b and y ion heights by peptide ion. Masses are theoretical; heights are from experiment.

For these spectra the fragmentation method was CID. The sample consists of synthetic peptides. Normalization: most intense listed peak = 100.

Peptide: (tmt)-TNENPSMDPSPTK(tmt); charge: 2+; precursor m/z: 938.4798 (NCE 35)
(376.276,3) y1;(574.303,22) b3;(594.810,1) y9++;(661.408,3) y4;(688.346,16) b4
(758.461,100) y5;(785.399,2) b5;(872.431,6) b6;(873.488,5) y6;(1003.472,5) b7
(1004.528,3) y7;(1091.560,1) y8;(1118.499,94) b8;(1188.613,13) y9;(1302.583,6) b10
(1500.684,1) b12

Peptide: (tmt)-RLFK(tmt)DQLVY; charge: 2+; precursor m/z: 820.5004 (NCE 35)
(386.271,2) b1;(502.344,3) b4++;(559.858,100) b5++;(623.887,14) b6++;(646.424,1) b3
(680.429,48) b7++;(729.964,45) b8++;(1118.709,7) b5;(1141.646,1) y7;(1254.729,3) y8

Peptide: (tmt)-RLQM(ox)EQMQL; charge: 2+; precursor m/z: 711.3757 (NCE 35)
(516.279,29) b6++;(581.799,29) b7++;(627.414,14) b3;(645.828,100) b8++;(903.492,14) b5
(1031.551,14) b6;(1162.591,29) b7

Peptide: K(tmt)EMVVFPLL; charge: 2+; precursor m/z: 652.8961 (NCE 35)
(245.186,3) y2;(342.239,61) y3;(408.746,2) b5++;(482.280,9) b6++;(487.308,1) b2
(489.307,29) y4;(530.807,23) b7++;(587.349,58) b8++;(588.376,24) y5;(618.348,2) b3
(717.417,11) b4;(816.485,33) b5;(818.484,6) y7;(963.553,100) b6

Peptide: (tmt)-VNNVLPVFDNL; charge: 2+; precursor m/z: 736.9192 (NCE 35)
(361.172,1) y3;(443.282,1) b2;(508.240,9) y4;(557.324,3) b3;(607.309,2) y5
(656.393,16) b4;(704.361,77) y6;(769.477,100) b5;(817.445,10) y7;(866.530,2) b6
(965.598,19) b7;(1112.667,6) b8;(1227.693,4) b9

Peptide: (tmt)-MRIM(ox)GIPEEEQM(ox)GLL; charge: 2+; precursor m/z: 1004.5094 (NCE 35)
(716.362,8) b10++;(780.392,23) b11++;(853.909,23) b12++;(882.420,38) b13++;(938.962,77) b14++
(947.537,100) b6;(1061.482,46) y9;(1173.632,8) b8;(1302.675,8) b9;(1431.717,8) b10

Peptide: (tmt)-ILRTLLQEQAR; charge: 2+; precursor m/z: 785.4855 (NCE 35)
(246.156,2) y2;(316.162,4) y5++;(343.254,40) b1;(374.215,40) y3;(413.789,2) b5++
(429.246,4) y7++;(456.338,24) b2;(470.331,6) b6++;(503.257,10) y4;(534.361,16) b7++
(557.820,12) y9++;(598.882,30) b8++;(612.439,26) b3;(614.362,26) y10++;(631.316,20) y5
(662.911,100) b9++;(698.430,90) b10++;(713.487,14) b4;(744.400,22) y6;(826.571,10) b5
(857.484,22) y7;(939.655,20) b6;(958.532,56) y8;(1067.714,22) b7;(1114.633,6) y9
(1196.756,62) b8;(1227.717,10) y10;(1324.815,18) b9;(1395.852,54) b10

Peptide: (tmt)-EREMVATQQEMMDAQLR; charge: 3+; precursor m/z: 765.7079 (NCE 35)
(258.161,2) b2++;(288.203,2) y2;(301.666,5) y5++;(322.682,2) b3++;(359.213,7) b1
(388.202,5) b4++;(416.262,5) y3;(437.736,7) b5++;(473.255,14) b6++;(487.299,74) y4
(515.314,10) b2;(523.779,14) b7++;(561.258,5) y9++;(587.808,26) b8++;(602.326,26) y5
(625.287,2) y10++;(644.357,5) b3;(651.837,43) b9++;(675.811,2) y11++;(711.329,7) y12++
(716.359,100) b10++;(775.397,5) b4;(781.879,17) b11++;(847.399,10) b12++;(864.407,36) y7
(874.465,12) b5;(904.913,71) b13++;(940.431,10) b14++;(945.503,14) b6;(968.956,7) y16++
(993.449,33) y8;(1004.460,19) b15++;(1046.550,7) b7;(1061.002,17) b16++;(1121.508,19) y9
(1174.609,10) b8;(1249.566,2) y10;(1302.667,2) b9

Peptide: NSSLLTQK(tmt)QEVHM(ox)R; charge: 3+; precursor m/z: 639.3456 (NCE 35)
(202.082,5) b2;(230.110,3) y3++;(279.644,1) y4++;(289.114,3) b3;(322.154,5) y2
(344.166,1) y5++;(402.198,10) b4;(408.195,2) y6++;(459.213,15) y3;(515.282,9) b5
(551.327,8) b8++;(558.282,17) y4;(586.824,28) y7++;(615.356,26) b9++;(616.330,41) b6
(650.853,20) y8++;(679.878,6) b10++;(687.324,16) y5;(701.377,100) y9++;(729.412,7) b11++
(744.389,5) b7;(757.919,82) y10++;(797.941,10) b12++;(814.461,48) y11++;(815.383,18) y6
(857.977,51) y12++;(871.459,3) b13++;(901.493,6) y13++;(1101.646,2) b8

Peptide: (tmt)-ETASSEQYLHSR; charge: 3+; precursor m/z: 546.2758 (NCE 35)
(175.119,7) y1;(200.109,8) y3++;(256.651,6) y4++;(262.151,27) y2;(338.182,14) y5++
(359.213,4) b1;(399.210,100) y3;(402.212,10) y6++;(460.260,9) b2;(466.733,7) y7++
(510.249,14) y8++;(512.294,77) y4;(531.298,44) b3;(553.765,1) y9++;(589.283,2) y10++
(618.330,48) b4;(639.807,2) y11++;(675.357,87) y5;(688.338,38) b10++;(705.362,37) b5
(731.854,13) b11++;(803.416,33) y6;(834.404,37) b6;(932.458,5) y7;(962.463,37) b7
(1019.490,2) y8;(1125.526,10) b8;(1238.610,10) b9

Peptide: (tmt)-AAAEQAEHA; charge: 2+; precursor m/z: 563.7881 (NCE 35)
(227.114,9) y2;(301.207,3) b1;(356.156,2) y3;(372.244,1) b2;(378.170,5) y7++
(413.688,1) y8++;(427.194,3) y4;(443.282,3) b3;(519.264,100) b8++;(572.324,8) b4
(684.295,2) y6;(700.383,11) b5;(755.332,1) y7;(771.420,13) b6;(900.462,54) b7

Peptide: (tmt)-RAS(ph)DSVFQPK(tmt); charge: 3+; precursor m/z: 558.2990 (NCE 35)
(237.168,2) y2++;(312.657,3) b3++;(370.171,26) b4++;(374.731,3) y4++;(376.276,13) y1
(386.271,3) b1;(413.687,11) b5++;(463.221,6) b6++;(467.782,1) y6++;(473.328,100) y2
(525.295,4) y7++;(536.755,29) b7++;(600.784,72) b8++;(601.387,53) y3;(608.794,5) y8++
(644.313,2) y9++;(649.311,3) b9++;(739.334,3) b4;(748.456,38) y4;(847.524,5) y5
(925.434,1) b6;(934.556,5) y6;(1049.583,1) y7;(1072.503,2) b7